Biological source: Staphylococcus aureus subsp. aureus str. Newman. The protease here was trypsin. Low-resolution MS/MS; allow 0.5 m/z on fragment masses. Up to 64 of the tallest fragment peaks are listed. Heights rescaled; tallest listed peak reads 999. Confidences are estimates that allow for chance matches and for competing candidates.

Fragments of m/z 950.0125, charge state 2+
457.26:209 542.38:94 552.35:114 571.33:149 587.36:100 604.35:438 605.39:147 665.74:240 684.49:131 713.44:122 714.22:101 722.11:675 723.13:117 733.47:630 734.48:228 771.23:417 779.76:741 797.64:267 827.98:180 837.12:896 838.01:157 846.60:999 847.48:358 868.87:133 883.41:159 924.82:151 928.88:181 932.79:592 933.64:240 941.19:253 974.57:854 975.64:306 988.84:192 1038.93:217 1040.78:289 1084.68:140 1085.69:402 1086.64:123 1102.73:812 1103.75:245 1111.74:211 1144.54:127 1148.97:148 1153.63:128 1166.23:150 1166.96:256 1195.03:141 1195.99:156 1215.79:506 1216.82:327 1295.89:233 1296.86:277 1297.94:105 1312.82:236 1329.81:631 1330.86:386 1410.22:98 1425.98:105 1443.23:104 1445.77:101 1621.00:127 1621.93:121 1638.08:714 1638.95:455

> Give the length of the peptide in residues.
It has 16 residues.

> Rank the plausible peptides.
- LIDDINLQKLENLDSR (confidence 99%)

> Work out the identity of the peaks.
846.60 = y7; 837.12 = y14^2+; 974.57 = y8; 1102.73 = y9; 779.76 = y13^2+; 1638.08 = b14; 722.11 = y12^2+; 1329.81 = y11; 733.47 = y6; 1215.79 = y10; 1638.95 = b14 iso1; 604.35 = y5; 1330.86 = y11 iso1; 847.48 = y7 iso1; 1216.82 = y10 iso1; 975.64 = y8 iso1; 797.64 = b7; 1166.96 = b10; 941.19 = p-18^2+; 1103.75 = y9 iso1; 665.74 = y11^2+; 1312.82 = y11-17; 1295.89 = b11; 734.48 = y6 iso1; 457.26 = b4; 605.39 = y5 iso1; 1084.68 = y9-18; 684.49 = b6; 1621.00 = b14-17; 1621.93 = b14-17 iso1; 552.35 = b5-18; 1425.98 = y12-17; 587.36 = y5-17; 542.38 = a5

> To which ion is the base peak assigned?
The peak at m/z 846.60 is y7: the last 7 residues (LENLDSR), charge 1+.

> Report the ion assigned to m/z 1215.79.
The identity of the m/z 1215.79 peak is y10: the last 10 residues (LQKLENLDSR), charge 1+.

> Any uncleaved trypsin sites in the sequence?
The count is 1, after K9.

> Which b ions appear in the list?
b4, b6, b7, b10, b11 and b14.